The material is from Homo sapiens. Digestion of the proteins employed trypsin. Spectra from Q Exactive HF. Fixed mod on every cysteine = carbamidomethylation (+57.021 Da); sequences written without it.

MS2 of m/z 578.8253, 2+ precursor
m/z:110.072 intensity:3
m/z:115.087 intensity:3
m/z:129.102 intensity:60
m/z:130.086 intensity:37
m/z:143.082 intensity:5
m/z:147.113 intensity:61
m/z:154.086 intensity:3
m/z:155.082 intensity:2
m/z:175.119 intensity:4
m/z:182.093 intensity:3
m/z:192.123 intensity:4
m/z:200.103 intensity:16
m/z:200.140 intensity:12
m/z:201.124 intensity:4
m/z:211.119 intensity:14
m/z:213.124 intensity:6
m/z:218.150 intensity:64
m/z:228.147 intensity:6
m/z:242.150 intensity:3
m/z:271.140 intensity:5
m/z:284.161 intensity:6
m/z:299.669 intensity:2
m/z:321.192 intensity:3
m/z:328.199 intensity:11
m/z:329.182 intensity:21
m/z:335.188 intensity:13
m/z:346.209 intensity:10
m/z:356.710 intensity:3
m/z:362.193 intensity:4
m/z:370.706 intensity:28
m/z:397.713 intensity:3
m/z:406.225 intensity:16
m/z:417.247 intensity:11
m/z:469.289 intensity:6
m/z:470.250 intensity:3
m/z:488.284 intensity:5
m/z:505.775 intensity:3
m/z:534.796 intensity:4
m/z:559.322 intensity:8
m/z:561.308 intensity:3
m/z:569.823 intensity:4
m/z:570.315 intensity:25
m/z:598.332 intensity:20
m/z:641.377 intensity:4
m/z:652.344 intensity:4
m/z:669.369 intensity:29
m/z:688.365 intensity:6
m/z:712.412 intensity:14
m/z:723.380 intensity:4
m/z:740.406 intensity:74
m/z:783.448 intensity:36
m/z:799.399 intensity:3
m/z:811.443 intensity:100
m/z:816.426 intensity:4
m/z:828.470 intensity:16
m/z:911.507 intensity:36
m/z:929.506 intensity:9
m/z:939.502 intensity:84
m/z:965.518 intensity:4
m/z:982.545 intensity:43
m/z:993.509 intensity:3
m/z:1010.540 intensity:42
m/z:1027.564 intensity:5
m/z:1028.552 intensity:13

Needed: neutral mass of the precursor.
1155.636 Da = 2 × (m/z − 1.00728).

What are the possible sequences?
{"ARLQEAAAQAK": 0.99}

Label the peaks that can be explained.
int(AA-28) at 115.087; y1-18 at 129.102; y1-17 at 130.086; int(AA) at 143.082; y1 at 147.113; int(AQ) at 200.103; y2-18 at 200.140; y2-17 at 201.124; b2-17 at 211.119; y2 at 218.150; b2 at 228.147; int(LQ) at 242.150; int(AAQ) at 271.140; b5^2 at 299.669; y3-18 at 328.199; y3-17 at 329.182; b6^2 at 335.188; y3 at 346.209; b7-17^2 at 362.193; b7^2 at 370.706; b8-17^2 at 397.713; b8^2 at 406.225; y4 at 417.247; b4 at 469.289; b9^2 at 470.250; y5 at 488.284; b10^2 at 505.775; y10-17^2 at 534.796; y6 at 559.322; precursor-18^2 at 569.823; precursor-17^2 at 570.315; b5 at 598.332; a6 at 641.377; b6-17 at 652.344; b6 at 669.369; y7 at 688.365; a7 at 712.412; b7-17 at 723.380; b7 at 740.406; a8 at 783.448; y8-17 at 799.399; b8 at 811.443; y8 at 816.426; a9 at 911.507; y9 at 929.506; b9 at 939.502; a10 at 982.545; b10-17 at 993.509; b10 at 1010.540

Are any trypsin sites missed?
1, on the C-terminal side of R2.